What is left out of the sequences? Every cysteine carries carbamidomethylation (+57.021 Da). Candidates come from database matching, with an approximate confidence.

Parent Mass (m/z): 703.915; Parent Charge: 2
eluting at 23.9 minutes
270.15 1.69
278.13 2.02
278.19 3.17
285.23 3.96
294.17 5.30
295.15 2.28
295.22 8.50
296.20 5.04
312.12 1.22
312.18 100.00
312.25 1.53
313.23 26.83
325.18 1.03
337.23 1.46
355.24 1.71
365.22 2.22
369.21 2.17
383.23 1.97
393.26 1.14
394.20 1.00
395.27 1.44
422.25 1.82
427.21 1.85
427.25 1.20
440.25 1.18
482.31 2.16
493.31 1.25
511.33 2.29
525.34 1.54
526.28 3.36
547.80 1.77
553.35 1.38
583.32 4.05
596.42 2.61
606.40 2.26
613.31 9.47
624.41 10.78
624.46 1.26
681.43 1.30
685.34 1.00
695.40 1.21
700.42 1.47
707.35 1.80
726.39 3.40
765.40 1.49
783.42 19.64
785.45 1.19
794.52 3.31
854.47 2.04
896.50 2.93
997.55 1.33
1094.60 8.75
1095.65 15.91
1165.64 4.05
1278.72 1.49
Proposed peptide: KLAPTIGISVDHR (near certain)
Mods: none | Theoretical neutral mass: 1405.8041 Da | Cleavages seen: 11 of 12 | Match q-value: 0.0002 | Protein match: 60S ribosomal protein L13 (F2DVU2)
Peak identities:
y2 312.18
b3 313.23
y7 783.42
b11 1095.65
b6 624.41
y5 613.31
y10 1094.60
b3-H2O 295.22
b3-NH3 296.20
y11^2+ 583.32
y11 1165.64
a3 285.23
y6 726.39
y4 526.28
b8 794.52
y8 896.50
a6 596.42
b5 511.33
y2-NH3 295.15
b6-H2O 606.40
int. PTIG 369.21
int. LAPT 383.23
y3 427.21
y10^2+ 547.80
int. APT 270.15
y7-H2O 765.40
y12 1278.72
y9 997.55
b7 681.43
b5-H2O 493.31
parent-NH3^2+ 695.40
b4-NH3 393.26

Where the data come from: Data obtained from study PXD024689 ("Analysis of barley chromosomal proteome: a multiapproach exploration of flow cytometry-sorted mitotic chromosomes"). The sample comes from Hordeum vulgare. The protease here was trypsin. Acquisition was done on maXis.